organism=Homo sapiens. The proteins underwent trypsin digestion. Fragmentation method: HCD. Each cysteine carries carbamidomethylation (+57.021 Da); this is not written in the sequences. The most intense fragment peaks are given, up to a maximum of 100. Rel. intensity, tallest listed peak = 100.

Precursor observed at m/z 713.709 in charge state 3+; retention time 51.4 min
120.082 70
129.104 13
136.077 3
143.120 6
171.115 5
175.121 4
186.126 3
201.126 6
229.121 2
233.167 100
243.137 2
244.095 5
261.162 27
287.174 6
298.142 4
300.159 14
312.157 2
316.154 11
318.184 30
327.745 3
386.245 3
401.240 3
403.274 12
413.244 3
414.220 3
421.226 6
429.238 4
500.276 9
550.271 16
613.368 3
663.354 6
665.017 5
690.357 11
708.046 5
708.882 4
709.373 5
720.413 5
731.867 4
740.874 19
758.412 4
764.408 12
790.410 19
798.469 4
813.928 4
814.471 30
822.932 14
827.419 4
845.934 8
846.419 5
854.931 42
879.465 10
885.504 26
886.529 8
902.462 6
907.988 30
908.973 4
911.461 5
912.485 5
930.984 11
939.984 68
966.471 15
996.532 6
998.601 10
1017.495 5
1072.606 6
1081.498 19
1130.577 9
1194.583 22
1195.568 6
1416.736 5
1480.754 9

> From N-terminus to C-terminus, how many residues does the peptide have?
A total of 19 residues.

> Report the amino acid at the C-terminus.
R, that is, arginine.

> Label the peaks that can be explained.
y1 +R (175.121), y3 +VM[Oxidation] (421.226), y4 +E (550.271), y5 +L (663.354), y6 +T (764.408), y8 +SD (966.471), y9 +D (1081.498), y10 +L (1194.583), y12++ +GK (690.357), y13 +T (1480.754), y13++ (740.874), y14++ +V (790.410), y15++ +E (854.931), y16++ +L (911.461), y17++ +G (939.984), y18++ +L (996.532), b2 +FL (261.162), b3 +G (318.184), y9-CH4SO (1017.495), y10-CH4SO (1130.577), y13-CH4SO++ (708.882), y13-H2O++ (731.867), y14-CH4SO++ (758.412), y15-CH4SO++ (822.932), y15-H2O++ (845.934), y15-NH3++ (846.419), y16-H2O++ (902.462), y17-CH4SO++ (907.988), y17-H2O++ (930.984), a2 (233.167), parent-NH3+++ (708.046), int. LG-CO (143.120), int. LG (171.115), int. GK (186.126), int. VT (201.126), int. EV (229.121), int. LE (243.137), int. TGK (287.174), int. LDS-H2O (298.142), int. GLE (300.159), int. LDS (316.154), int. VTGK (386.245), int. LGLE (413.244), imm F (120.082)

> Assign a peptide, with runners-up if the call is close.
FLGLEVTGKLDSDTLEVM[Oxidation]R
Confidence: 0.99

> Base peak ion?
At m/z 233.167: a2, corresponding to the first 2 residues (FL), charge 1+, minus CO.

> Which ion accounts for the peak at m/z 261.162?
The ion observed at m/z 261.162 is b2. It represents the first 2 residues (FL), charge 1+.